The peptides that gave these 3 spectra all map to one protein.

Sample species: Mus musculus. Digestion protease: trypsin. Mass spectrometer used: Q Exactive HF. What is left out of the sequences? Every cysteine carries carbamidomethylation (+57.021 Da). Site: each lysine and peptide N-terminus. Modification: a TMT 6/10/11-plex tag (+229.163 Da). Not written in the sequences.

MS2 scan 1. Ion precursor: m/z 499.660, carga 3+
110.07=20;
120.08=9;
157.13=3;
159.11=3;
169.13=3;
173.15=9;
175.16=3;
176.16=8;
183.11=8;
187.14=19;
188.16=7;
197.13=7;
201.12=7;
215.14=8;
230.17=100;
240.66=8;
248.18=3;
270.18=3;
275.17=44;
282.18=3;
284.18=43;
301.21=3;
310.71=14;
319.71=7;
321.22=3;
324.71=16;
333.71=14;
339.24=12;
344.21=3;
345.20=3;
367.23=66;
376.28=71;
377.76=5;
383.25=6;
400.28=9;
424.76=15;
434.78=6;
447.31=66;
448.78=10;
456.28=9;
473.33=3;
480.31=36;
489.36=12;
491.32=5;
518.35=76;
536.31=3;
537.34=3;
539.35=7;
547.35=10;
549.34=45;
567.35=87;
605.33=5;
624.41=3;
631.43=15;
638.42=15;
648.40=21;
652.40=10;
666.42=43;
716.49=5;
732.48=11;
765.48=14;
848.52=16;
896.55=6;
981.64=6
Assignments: 376.28 y1, 447.31 y2, 518.35 y3, 631.43 y4, 732.48 y5, 367.23 b1, 480.31 b2, 240.66 b2++, 567.35 b3, 284.18 b3++, 666.42 b4, 333.71 b4++, 765.48 b5, 383.25 b5++, 549.34 b3-H2O, 275.17 b3-H2O++, 648.40 b4-H2O, 324.71 b4-H2O++, 848.52 b6-H2O, 424.76 b6-H2O++, 339.24 a1, 539.35 a3, 638.42 a4, 183.11 internal LS-H2O, 187.14 internal TL-CO, 197.13 internal TL-H2O, 201.12 internal LS, 215.14 internal TL, 110.07 imm(H), 230.17 whole tag
ID: HLSVVTLAAK
Assignment confidence: confident, 99%

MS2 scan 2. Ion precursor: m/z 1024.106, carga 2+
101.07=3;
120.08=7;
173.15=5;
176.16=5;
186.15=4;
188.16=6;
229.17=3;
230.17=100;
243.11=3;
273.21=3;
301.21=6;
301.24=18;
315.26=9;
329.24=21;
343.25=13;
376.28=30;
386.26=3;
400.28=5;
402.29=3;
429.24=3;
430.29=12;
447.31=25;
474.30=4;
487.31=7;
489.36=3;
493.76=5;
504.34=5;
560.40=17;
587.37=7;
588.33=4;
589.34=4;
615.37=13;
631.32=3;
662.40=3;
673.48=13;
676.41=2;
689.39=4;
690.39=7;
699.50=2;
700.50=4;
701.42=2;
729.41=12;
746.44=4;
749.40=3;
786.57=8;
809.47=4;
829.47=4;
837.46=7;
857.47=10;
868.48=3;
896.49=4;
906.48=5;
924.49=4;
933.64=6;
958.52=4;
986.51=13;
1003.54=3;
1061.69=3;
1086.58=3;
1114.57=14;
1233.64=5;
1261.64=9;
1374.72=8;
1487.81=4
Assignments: 376.28 y1, 447.31 y2, 560.40 y3, 673.48 y4, 786.57 y5, 933.64 y6, 1061.69 y7, 809.47 y12++, 329.24 b1, 430.29 b2, 487.31 b3, 615.37 b4, 729.41 b5, 857.47 b6, 986.51 b7, 1114.57 b8, 1261.64 b9, 1374.72 b10, 1487.81 b11, 301.24 a1, 402.29 a2, 587.37 a4, 701.42 a5, 829.47 a6, 958.52 a7, 1086.58 a8, 1233.64 a9, 243.11 internal QN, 101.07 imm(Q), 120.08 imm(F), 230.17 whole tag
ID: VTGQNQEQFLLLAK
Assignment confidence: confident, 99%

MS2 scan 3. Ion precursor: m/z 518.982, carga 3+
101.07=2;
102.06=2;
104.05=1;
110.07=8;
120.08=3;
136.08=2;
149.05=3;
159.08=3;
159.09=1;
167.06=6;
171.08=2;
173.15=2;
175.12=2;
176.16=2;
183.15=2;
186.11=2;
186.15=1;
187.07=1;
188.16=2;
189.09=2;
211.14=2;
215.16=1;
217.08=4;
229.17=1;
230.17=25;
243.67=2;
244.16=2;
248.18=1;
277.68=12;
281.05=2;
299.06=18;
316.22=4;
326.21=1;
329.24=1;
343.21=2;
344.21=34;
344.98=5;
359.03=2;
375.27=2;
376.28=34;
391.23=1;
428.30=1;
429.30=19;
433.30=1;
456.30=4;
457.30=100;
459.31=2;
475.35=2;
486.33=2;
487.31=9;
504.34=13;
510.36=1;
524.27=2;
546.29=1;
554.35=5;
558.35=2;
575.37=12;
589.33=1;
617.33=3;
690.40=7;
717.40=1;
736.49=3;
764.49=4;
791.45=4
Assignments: 376.28 y1, 504.34 y2, 575.37 y3, 690.40 y4, 791.45 y5, 344.21 b1, 457.30 b2, 554.35 b3, 764.49 b5, 486.33 y2-H2O, 487.31 y2-NH3, 244.16 y2-NH3++, 558.35 y3-NH3, 316.22 a1, 429.30 a2, 736.49 a5, 159.08 internal DA-CO, 183.15 internal LP-CO, 187.07 internal DA, 189.09 internal TD-CO, 211.14 internal LP, 217.08 internal TD, 524.27 internal PPLTD, 101.07 imm(Q), 230.17 whole tag
ID: NLPPLTDAQK
Assignment confidence: confident, 99%

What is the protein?
COP9 signalosome complex subunit 7a (Cops7a, Q9CZ04).

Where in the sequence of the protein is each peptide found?
VTGQNQEQFLLLAK (7-20), NLPPLTDAQK (84-93), HLSVVTLAAK (98-107).

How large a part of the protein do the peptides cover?
34 of 275 residues covered (12%).